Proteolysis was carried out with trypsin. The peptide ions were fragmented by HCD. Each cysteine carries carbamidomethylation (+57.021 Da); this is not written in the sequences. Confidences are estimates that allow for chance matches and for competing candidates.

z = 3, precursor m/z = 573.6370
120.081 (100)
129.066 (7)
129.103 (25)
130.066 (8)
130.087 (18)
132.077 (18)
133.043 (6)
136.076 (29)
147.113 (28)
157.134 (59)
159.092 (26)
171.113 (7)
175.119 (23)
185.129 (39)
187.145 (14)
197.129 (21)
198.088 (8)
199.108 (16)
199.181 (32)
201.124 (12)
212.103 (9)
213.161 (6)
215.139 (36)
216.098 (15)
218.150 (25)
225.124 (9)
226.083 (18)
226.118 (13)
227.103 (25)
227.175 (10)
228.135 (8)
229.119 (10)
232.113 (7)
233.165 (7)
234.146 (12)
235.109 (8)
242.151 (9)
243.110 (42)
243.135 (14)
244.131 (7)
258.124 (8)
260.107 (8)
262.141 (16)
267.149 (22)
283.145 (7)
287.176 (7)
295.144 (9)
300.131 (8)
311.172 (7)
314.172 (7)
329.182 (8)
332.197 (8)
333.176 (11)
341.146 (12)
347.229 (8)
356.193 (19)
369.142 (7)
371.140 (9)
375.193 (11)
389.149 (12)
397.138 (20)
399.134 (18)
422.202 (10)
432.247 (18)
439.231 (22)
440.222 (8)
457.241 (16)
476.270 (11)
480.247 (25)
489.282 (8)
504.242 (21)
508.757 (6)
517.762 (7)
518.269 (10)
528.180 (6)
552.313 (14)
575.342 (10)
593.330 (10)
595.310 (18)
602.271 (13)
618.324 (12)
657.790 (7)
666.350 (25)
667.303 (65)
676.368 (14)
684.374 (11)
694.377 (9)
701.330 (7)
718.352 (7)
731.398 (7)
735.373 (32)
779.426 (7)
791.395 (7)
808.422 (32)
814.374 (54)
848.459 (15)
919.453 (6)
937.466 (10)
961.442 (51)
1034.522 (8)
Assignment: ELALQTSQICVELSK
Conf.: fairly high
Lower-ranked matches: n/a
Elemental formula: C73H127N19O26S | Calculated monoisotopic mass: 1717.8920 Da | Error: -1.7 ppm | Cleavages seen: 9 of 14 | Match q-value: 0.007 | Residues the ladder does not order: E1-L2, L4-Q8
Assignments:
m/z 129.103: y1-18
m/z 130.087: y1-17
m/z 133.043: C(cam) immonium
m/z 147.113: y1
m/z 215.139: a2
m/z 225.124: b2-18
m/z 234.146: y2
m/z 243.135: b2
m/z 314.172: b3
m/z 347.229: y3
m/z 476.270: y4
m/z 480.247: y8-17^2+
m/z 575.342: y5
m/z 718.352: y6-17
m/z 735.373: y6
m/z 848.459: y7
Looks chimeric with: NQLTINPENTIFDAK (3+, m/z 573.30): y2 218.150, b2 243.110, y3 333.176, b3 356.193, b4 457.241, y5 593.330, b6 684.374, y6 694.377, y7 808.422, y8 937.466, y9 1034.522